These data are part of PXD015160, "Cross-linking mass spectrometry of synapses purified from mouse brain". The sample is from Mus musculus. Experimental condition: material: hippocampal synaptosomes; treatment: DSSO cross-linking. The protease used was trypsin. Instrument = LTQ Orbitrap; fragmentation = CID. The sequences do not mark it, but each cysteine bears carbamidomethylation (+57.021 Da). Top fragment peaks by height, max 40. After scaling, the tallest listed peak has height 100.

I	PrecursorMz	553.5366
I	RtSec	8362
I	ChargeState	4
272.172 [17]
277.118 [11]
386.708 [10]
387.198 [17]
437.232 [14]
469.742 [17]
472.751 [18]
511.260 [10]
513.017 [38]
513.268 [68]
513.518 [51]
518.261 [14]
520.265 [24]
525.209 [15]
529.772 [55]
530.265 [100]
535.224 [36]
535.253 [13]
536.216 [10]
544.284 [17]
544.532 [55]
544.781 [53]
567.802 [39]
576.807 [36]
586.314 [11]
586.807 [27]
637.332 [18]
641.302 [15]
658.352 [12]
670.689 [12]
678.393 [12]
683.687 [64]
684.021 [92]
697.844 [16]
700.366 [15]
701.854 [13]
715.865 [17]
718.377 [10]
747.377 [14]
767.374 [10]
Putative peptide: NSLHLLMETLN[Deamidated]ATTPHYVR
Confidence in the match: very high
Molecular formula: C97H155N27O30S
Share of listed intensity explained: 33%
Protein: Unconventional myosin-Va (Myo5a, Q99104)
Residues: 641-659
Measured neutral mass: 2210.117 Da
Ions assigned: 386.708 [y6²⁺]; 437.232 [y7²⁺]; 469.742 [b8²⁺]; 472.751 [y8²⁺]; 511.260 [b9-H2O²⁺]; 520.265 [b9²⁺]; 530.265 [y9²⁺]; 567.802 [b10-H2O²⁺]; 576.807 [b10²⁺]; 586.807 [y10²⁺]; 637.332 [y11²⁺]; 670.689 [y17³⁺]; 678.393 [b6]; 701.854 [y12²⁺]; 767.374 [y13²⁺]